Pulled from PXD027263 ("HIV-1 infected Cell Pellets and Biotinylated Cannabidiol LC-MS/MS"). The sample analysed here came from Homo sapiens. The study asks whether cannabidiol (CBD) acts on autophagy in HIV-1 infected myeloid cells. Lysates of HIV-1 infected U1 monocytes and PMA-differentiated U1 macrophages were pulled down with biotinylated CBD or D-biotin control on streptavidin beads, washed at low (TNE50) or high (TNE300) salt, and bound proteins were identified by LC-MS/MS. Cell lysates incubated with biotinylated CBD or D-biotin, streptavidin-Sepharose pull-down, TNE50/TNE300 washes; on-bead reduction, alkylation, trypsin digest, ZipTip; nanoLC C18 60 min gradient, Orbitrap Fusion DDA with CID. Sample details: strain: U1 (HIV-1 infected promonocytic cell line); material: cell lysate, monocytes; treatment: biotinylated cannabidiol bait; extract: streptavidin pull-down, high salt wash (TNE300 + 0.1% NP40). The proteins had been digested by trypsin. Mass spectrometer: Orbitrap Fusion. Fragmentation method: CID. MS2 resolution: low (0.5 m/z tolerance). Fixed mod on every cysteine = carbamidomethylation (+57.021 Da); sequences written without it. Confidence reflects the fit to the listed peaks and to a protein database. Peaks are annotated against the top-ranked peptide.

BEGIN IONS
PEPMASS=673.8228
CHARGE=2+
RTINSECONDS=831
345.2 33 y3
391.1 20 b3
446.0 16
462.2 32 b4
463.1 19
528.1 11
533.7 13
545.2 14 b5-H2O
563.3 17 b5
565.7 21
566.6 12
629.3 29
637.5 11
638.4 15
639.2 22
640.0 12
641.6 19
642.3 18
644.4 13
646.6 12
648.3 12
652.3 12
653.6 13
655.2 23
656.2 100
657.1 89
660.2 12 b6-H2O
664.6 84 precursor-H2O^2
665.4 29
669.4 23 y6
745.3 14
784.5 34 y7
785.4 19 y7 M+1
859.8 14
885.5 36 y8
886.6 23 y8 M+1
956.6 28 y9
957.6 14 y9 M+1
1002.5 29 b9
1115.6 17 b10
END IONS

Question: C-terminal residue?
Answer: Residue: arginine (R).

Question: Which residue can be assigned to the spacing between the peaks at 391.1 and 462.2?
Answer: Delta = 71.1; match: alanine (A) (residue mass 71.0).

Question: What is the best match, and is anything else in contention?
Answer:
  M[+15.9949]DQATDPNILGR 0.99